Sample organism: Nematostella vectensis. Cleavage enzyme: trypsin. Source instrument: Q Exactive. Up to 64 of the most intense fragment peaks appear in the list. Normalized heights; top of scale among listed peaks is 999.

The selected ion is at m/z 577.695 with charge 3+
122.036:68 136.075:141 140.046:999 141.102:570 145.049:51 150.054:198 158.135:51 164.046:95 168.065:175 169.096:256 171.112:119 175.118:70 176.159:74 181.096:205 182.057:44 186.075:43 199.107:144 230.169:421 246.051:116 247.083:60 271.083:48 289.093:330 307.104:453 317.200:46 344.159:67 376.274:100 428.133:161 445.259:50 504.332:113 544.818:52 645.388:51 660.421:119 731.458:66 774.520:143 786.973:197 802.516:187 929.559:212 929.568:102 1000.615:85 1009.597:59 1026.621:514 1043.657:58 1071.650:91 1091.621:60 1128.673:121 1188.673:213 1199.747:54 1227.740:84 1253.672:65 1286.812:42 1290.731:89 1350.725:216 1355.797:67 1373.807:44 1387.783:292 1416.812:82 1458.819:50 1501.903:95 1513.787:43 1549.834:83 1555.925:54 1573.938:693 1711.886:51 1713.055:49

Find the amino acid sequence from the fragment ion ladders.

At charge 3+, a precursor m/z of 577.695 gives a neutral mass of 1730.063 Da.

y series, C-terminal residue first, counted from water plus a proton (19.018):
y1 376.274: +357.256 = K(+229.16)
y2 504.332: +128.058 = Q
y? 660.421: +156.089 = possibly R, or G + V (order not shown)
y? 731.458: +71.037 = A
y? 929.559: +198.101 = possibly P + T (order not shown)
y? 1286.812: +357.253 = K(+229.16)
From: last y ion; to: whole peptide (MH+); difference: 444.26 = possibly N + T, or Q + S, after taking off the terminal +229.16 (order not shown)

The b series goes from the N-terminus, and its starting value is a proton (1.007):
b1 317.200: +316.193 = S with the terminal +229.16
b2 445.259: +128.059 = Q
b3 802.516: +357.257 = K(+229.16)
b5 1000.615: +198.099 = possibly P + T (order not shown)
b6 1071.650: +71.035 = A
b7 1128.673: +57.023 = G
b8 1227.740: +99.067 = V
b9 1355.797: +128.057 = Q
MH+ less water exceeds the last b ion by 357.26, corresponding to K(+229.16)

Putting the steps together: (+229.16)-SQK(+229.16)<198.099>AGVQK(+229.16). This is not a full sequence.

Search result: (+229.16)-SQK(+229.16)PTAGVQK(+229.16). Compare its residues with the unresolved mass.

198.099 = PT (calculated 198.100)
The whole peptide comes to 1730.066 Da, against 1730.063 measured.

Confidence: almost certain, 99%
What each peak is: 230.169 [cleaved tag]; 929.559 [y7]; 802.516 [b3]; 774.520 [a3]; 1128.673 [b7]; 660.421 [y4]; 504.332 [y2]; 376.274 [y1]; 1071.650 [b6]; 1000.615 [b5]; 1227.740 [b8]; 1355.797 [b9]; 731.458 [y5]; 1043.657 [a6]; 1199.747 [a8]; 445.259 [b2]; 317.200 [b1]; 1286.812 [y8]